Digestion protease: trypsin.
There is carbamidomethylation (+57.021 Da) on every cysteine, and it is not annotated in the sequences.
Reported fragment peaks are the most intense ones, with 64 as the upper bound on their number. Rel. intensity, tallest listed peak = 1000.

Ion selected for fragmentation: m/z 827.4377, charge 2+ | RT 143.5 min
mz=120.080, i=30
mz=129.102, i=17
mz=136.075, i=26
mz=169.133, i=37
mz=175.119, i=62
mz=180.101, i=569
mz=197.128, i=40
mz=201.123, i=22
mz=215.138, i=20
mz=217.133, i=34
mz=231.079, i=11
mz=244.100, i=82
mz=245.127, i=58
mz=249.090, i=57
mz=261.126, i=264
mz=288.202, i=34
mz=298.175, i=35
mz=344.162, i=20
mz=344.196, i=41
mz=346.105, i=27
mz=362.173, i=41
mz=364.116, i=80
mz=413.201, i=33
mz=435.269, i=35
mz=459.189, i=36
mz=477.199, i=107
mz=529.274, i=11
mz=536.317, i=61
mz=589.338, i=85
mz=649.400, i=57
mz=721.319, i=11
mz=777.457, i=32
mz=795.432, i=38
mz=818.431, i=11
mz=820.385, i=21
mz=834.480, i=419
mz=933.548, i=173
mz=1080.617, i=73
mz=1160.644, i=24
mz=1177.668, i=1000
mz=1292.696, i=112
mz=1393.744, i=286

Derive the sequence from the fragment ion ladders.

The neutral mass is 1652.861 Da for the 2+ precursor at m/z 827.4377.

Series: y; read from: C-terminus; start: water plus a proton (19.018):
y1 175.119: +156.101 = R
y2 288.202: +113.083 = L/I
y3 435.269: +147.067 = F
y4 536.317: +101.048 = T
y5 649.400: +113.083 = L/I
y6 777.457: +128.057 = Q
y7 834.480: +57.023 = G
y8 933.548: +99.068 = V
y9 1080.617: +147.069 = F
y10 1177.668: +97.051 = P
y11 1292.696: +115.028 = D
y12 1393.744: +101.048 = T
From the last y ion to the whole peptide (MH+): 260.12 = a gap consistent with L/I + M(+15.99), or P + Y

b-ion ladder, read starting at the N-terminus, from a single proton (1.007):
b2 261.126: +260.119 = a gap consistent with L/I + M(+15.99), or P + Y
b3 362.173: +101.047 = T
b4 477.199: +115.026 = D
b6 721.319: +244.120 = a gap consistent with F + P, or L/I + M
b7 820.385: +99.066 = V

Together the steps give <gap 260.119>TDPFVGQLTFLR, with each open stretch written as its mass. I and L are not distinguished.

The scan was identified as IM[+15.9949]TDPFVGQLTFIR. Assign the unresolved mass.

IM[+15.9949] accounts for the 260.119 gap (calc. 260.119).
The whole peptide comes to 1652.860 Da, against 1652.861 measured.

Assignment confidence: 0.99
Peaks accounted for: 120.080 (imm(F)), 175.119 (y1), 197.128 (b2-CH4SO), 215.138 (int. LT), 217.133 (int. PF-CO), 231.079 (int. M[+15.9949]T-H2O), 245.127 (int. PF), 249.090 (int. M[+15.9949]T), 261.126 (b2), 288.202 (y2), 298.175 (b3-CH4SO), 344.162 (b3-H2O), 344.196 (int. PFV), 346.105 (int. M[+15.9949]TD-H2O), 362.173 (b3), 364.116 (int. M[+15.9949]TD), 413.201 (b4-CH4SO), 435.269 (y3), 459.189 (b4-H2O), 477.199 (b4), 529.274 (int. PFVGQ), 536.317 (y4), 589.338 (y10++), 649.400 (y5), 721.319 (b6), 777.457 (y6), 795.432 (precursor-CH4SO++), 818.431 (precursor-H2O++), 820.385 (b7), 834.480 (y7), 933.548 (y8), 1080.617 (y9), 1160.644 (y10-NH3), 1177.668 (y10), 1292.696 (y11), 1393.744 (y12)